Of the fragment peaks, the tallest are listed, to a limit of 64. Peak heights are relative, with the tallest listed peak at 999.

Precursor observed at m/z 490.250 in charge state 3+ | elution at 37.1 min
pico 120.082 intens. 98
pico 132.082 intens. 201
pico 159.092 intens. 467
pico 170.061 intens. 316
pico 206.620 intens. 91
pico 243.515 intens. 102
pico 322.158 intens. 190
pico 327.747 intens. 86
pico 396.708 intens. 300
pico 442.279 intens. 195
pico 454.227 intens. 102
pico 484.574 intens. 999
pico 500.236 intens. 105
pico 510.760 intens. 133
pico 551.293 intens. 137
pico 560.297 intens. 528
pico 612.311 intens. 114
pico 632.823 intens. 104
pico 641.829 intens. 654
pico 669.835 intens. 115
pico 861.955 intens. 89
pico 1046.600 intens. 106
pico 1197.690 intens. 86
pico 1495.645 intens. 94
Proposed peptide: WYVIDAAGLPLGR + a calcium ion in place of two protons (+37.947 Da) (site open)
Confidence in the match: toss-up, 40%
Next best: none
What each peak is:
- 484.574: precursor-17^3+
- 641.829: y12^2+
- 560.297: y11^2+
- 159.092: imm. W
- 442.279: y4
- 322.158: a2
- 551.293: y11-18^2+
- 510.760: y10^2+
- 632.823: y12-18^2+

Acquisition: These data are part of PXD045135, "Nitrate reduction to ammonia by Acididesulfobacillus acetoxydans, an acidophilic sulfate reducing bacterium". The origin of the sample is Acididesulfobacillus acetoxydans. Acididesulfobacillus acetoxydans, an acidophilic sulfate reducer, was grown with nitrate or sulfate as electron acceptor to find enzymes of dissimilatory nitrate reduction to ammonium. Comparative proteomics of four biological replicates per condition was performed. Sample details: strain: DSM 29876; material: cells; medium: anoxic basal medium with glycerol and yeast extract; time: mid-exponential phase; treatment: nitrate as electron acceptor (20 mM nitrate). Digestion was done with trypsin. Acquired on Orbitrap Exploris 480 with HCD.